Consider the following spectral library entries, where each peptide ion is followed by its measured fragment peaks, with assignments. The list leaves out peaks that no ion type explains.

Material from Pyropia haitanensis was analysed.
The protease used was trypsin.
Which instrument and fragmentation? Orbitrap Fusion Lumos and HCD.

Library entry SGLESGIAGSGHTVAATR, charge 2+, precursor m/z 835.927
  175.118|11 y1
  258.147|19 b3
  347.205|6 y3
  369.179|22 b4-H2O
  387.190|13 b4
  418.241|15 y4
  513.232|14 b6-H2O
  514.264|9 y11++
  517.310|8 y5
  531.245|14 b6
  599.317|8 y13++
  618.359|13 y6
  626.314|7 b7-H2O
  642.849|12 y14++
  707.364|6 y15++
  755.420|11 y7
  812.440|16 y8
  826.911|5 prec-H2O++
  899.466|15 y9
  956.496|73 y10
  1009.535|7 y11-H2O
  1027.533|100 y11
  1140.616|18 y12
  1197.637|35 y13
  1284.668|37 y14
  1413.693|8 y15
Confidence in the match: 99%

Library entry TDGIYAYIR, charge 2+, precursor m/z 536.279
  136.075|9 Y immonium
  175.118|13 y1
  189.087|11 a2
  217.082|19 b2
  274.103|47 b3
  451.275|8 y3
  522.301|24 y4
  685.371|100 y5
  798.458|7 y6
  855.482|47 y7
  970.510|14 y8
Confidence in the match: 99%

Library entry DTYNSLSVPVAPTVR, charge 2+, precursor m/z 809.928
  136.076|14 Y immonium
  175.119|4 y1
  189.088|1 a2
  202.083|3 NS internal
  217.083|3 b2
  268.168|2 PVA internal
  270.146|1 APT internal
  278.115|5 YN internal
  347.138|4 YNS-H2O internal
  362.137|6 b3-H2O
  365.146|3 YNS internal
  379.164|1 TYN internal
  380.151|2 b3
  455.266|6 y4-NH3
  472.291|11 y4
  476.176|1 b4-H2O
  494.194|2 b4
  526.298|2 y5-NH3
  543.328|6 y5
  563.217|5 b5-H2O
  581.226|5 b5
  642.395|2 y6
  676.304|2 b6-H2O
  722.422|4 y7-NH3
  739.451|100 y7
  763.323|2 b7-H2O
  838.519|16 y8
  925.551|43 y9
  1038.636|14 y10
  1125.666|11 y11
  1222.686|2 y12-NH3
  1239.710|7 y12
Confidence in the match: 99%

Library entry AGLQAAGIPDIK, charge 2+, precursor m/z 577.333
  129.102|9 y1-H2O
  147.112|15 y1
  200.103|8 AAG internal
  242.150|22 b3
  260.197|23 y2
  326.172|14 IPD internal
  441.242|11 b5
  447.759|16 y9-H2O++
  472.279|100 y4
  495.250|8 b6-NH3
  585.368|11 y5
  642.377|23 y6
  713.421|39 y7
  784.455|56 y8
  912.525|10 y9
Confidence in the match: 99%

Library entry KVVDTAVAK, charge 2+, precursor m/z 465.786
  101.107|6 a1
  129.102|100 y1-H2O
  130.086|9 y1-NH3
  147.113|19 y1
  171.114|2 AV internal
  200.139|5 y2-H2O
  200.176|4 a2
  210.161|6 b2-H2O
  211.145|8 b2-NH3
  218.150|29 y2
  228.171|6 b2
  270.110|4 DTA-H2O internal
  272.163|4 b5++
  288.121|4 DTA internal
  298.142|2 VDT-H2O internal
  299.241|2 a3
  309.228|2 b3-H2O
  314.171|3 VVD internal
  316.152|4 VDT internal
  317.218|14 y3
  327.239|4 b3
  387.189|24 VDTA internal
  388.255|5 y4
  415.219|2 VVDT internal
  442.261|4 b4
  457.274|12 prec-NH3++
  489.305|21 y5
  543.307|2 b5
  596.345|2 b6-H2O
  597.331|6 b6-NH3
  604.332|23 y6
  614.352|14 b6
  696.399|3 b7-NH3
  703.400|91 y7
  713.424|9 b7
  784.455|6 b8
  802.470|48 y8
Confidence in the match: 99%